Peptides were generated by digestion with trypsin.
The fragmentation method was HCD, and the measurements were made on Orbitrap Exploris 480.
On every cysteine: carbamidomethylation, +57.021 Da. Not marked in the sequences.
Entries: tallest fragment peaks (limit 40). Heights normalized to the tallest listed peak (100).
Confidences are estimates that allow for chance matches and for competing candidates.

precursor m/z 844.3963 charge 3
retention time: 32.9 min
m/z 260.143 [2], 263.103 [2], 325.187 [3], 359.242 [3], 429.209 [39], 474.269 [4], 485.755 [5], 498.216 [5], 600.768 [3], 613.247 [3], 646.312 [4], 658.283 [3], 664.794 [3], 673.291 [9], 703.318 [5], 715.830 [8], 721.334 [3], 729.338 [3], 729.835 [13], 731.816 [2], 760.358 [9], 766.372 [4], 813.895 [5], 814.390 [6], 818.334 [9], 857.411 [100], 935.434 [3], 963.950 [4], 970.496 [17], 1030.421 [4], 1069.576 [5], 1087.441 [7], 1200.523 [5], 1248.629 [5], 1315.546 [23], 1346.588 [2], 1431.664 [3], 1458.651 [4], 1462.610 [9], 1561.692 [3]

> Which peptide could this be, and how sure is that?
LVDTNCDPDGIDFVIPGNDDAIR
Conf.: high

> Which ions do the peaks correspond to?
359.242 [y3], 474.269 [y4], 760.358 [y7], 857.411 [y8], 429.209 [y8++], 970.496 [y9], 485.755 [y9++], 1069.576 [y10], 703.318 [b6], 818.334 [b7], 1030.421 [b9], 1087.441 [b10], 1200.523 [b11], 1315.546 [b12], 1462.610 [b13], 1561.692 [b14], 263.103 [DF internal]

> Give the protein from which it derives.
Small ribosomal subunit protein uS2 (rpsB, Q1D1H9), residues 189 to 211.

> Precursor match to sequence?
Against the calculated m/z of 844.3955, the error is +1.0 ppm.

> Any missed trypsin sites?
No site was missed.